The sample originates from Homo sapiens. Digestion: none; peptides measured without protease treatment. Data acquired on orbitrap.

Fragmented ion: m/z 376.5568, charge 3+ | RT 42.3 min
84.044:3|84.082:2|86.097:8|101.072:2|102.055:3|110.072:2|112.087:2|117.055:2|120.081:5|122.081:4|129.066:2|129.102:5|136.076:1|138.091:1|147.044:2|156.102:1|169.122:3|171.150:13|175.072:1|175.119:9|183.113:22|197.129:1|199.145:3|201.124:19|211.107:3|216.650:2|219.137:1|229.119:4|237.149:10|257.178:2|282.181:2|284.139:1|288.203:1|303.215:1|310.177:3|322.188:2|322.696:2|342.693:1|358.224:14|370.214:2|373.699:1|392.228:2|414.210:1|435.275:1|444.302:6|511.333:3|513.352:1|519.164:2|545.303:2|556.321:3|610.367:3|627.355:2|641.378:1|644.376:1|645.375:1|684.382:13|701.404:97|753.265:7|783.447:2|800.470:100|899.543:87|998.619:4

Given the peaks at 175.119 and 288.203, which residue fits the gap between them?
The gap is 113.084, which matches leucine or isoleucine (L/I), residue mass 113.084.

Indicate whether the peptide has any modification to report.
No, none to report.

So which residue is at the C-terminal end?
Arginine, symbol R.

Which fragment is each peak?
m/z 84.04: imm E-H2O
m/z 86.10: imm L/I
m/z 101.07: GA-CO internal
m/z 102.06: a1
m/z 112.09: imm R-NH3
m/z 129.07: GA internal
m/z 171.15: VV-CO internal
m/z 175.12: y1
m/z 199.15: VV internal
m/z 201.12: a2
m/z 211.11: b2-H2O
m/z 229.12: b2
m/z 288.20: y2
m/z 310.18: b3-H2O
m/z 322.70: y5^2
m/z 342.69: y6-NH3^2
m/z 392.23: y7-NH3^2
m/z 414.21: GAER internal
m/z 444.30: y3
m/z 556.32: y4-NH3
m/z 627.36: y5-NH3
m/z 644.38: y5
m/z 684.38: y6-NH3
m/z 701.40: y6
m/z 783.45: y7-NH3
m/z 800.47: y7
m/z 899.54: y8
m/z 998.62: y9

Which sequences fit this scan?
EVVVGAERLR (confidence 99%)